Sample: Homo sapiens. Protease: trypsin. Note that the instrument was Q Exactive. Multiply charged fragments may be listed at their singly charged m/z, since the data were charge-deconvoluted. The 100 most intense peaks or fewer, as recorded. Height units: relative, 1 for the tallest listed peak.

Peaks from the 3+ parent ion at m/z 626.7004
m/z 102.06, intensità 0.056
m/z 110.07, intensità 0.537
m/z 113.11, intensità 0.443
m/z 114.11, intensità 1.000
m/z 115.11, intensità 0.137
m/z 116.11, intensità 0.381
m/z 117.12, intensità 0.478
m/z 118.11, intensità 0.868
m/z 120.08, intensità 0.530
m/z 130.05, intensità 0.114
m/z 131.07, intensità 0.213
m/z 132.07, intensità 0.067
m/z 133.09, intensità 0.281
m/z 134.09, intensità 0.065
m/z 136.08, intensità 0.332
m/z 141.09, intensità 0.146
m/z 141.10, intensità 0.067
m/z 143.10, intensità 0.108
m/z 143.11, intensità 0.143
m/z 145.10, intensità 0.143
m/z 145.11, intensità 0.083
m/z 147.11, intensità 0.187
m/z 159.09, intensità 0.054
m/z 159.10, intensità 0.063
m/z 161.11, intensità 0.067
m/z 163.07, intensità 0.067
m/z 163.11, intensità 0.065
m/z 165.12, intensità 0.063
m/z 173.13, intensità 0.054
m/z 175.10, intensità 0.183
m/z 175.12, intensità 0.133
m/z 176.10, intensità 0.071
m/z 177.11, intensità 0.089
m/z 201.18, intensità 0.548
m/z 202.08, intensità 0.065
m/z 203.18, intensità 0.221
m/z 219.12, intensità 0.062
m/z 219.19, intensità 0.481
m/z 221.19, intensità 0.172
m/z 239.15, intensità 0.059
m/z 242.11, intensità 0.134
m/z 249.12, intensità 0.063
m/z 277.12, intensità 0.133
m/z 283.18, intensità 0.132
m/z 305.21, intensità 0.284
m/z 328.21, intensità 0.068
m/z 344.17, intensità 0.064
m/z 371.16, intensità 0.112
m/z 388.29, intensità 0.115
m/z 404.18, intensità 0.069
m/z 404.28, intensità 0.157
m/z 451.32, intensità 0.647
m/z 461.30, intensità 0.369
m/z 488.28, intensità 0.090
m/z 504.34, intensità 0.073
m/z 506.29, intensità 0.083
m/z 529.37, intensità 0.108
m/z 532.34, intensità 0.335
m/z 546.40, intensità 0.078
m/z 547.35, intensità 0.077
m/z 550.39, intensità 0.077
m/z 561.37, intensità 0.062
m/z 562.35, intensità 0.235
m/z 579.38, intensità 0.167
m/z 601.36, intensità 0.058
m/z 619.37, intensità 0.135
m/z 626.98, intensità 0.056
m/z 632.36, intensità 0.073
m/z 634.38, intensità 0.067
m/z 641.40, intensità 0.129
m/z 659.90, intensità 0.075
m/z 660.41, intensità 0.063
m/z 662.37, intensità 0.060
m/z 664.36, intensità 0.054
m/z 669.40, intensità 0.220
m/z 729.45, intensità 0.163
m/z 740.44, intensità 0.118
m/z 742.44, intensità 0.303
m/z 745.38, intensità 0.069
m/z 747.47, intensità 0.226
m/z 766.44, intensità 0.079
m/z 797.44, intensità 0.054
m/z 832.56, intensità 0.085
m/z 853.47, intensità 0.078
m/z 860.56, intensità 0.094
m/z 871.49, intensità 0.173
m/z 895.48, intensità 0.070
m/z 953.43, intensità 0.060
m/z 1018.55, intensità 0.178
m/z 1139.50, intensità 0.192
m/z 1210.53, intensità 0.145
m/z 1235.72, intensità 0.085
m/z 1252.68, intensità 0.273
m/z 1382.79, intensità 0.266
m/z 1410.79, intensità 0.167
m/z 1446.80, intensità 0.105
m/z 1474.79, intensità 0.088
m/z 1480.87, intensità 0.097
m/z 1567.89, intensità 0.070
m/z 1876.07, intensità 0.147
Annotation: y1 +K(itraq8) (451.32), y2 +Q (579.38), y3 +Y (742.44), y4 +E (871.49), y5 +F (1018.55), b2 +LK(itraq8) (546.40), b4 +NS (747.47), b5 +L (860.56), y2-H2O (561.37), y2-NH3 (562.35), y4-H2O (853.47), b2-NH3 (529.37), b4-H2O (729.45), b9-NH3 (1410.79), a5 (832.56), int. K(itraq8)NS (634.38), immonium E (102.06), immonium Y (136.08), tag ion (305.21), tag reporter (113.11), tag reporter (114.11), tag reporter (115.11), tag reporter (116.11), tag reporter (117.12), tag reporter (118.11)
Match: LK(itraq8)NSLFEYQK(itraq8) (very high)
Formula: C73[13C]14H140N20[15N]2O23
Bond coverage: 7 of 9
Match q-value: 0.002
Protein: Fibrinogen alpha chain (FGA, P02671)
Order not fixed by the main ion series: L1-K2, N3-S4